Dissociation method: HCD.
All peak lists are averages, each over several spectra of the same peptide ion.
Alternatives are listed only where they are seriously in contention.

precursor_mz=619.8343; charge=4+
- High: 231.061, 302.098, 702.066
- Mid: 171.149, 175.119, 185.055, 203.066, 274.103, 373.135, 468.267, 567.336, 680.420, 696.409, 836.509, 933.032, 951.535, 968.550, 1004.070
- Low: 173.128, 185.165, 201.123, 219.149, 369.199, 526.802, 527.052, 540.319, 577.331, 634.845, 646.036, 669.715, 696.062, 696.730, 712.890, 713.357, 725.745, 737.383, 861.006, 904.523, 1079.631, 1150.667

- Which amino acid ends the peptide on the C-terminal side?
  Residue: arginine (R).

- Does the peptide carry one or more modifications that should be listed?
  Yes. Present: deamidation on N17.

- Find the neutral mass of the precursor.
  The calculation (m/z − 1.00728) × 4 returns 2475.308 Da.

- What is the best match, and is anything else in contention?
  1. DDAAPAAGSTLDKIAKN[Deamidated]GVIVVGHR - 99%

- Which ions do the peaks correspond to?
  175.119 y(1)+
369.199 y(3)+
468.267 y(4)+
567.336 y(5)+
680.420 y(6)+
836.509 y(8)+
951.535 y(9)+
1079.631 y(10)+
540.319 y(10)++
1150.667 y(11)+
861.006 y(16)++
904.523 y(17)++
933.032 y(18)++
968.550 y(19)++
646.036 y(19)+++
1004.070 y(20)++
669.715 y(20)+++
702.066 y(21)+++
725.745 y(22)+++
231.061 b(2)+
302.098 b(3)+
373.135 b(4)+
203.066 a(2)+
274.103 a(3)+

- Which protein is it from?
  Glutamate/aspartate import solute-binding protein (gltI, P37902), residues 23 to 47.

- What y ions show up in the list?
  y1, y3, y4, y5, y6, y8, y9, y10, y11, y16, y17, y18, y19, y20, y21 and y22.

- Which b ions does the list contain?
  b2, b3 and b4.

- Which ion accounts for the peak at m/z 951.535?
  At m/z 951.535: y(9)+, corresponding to the last 9 residues (NGVIVVGHR), charge 1+.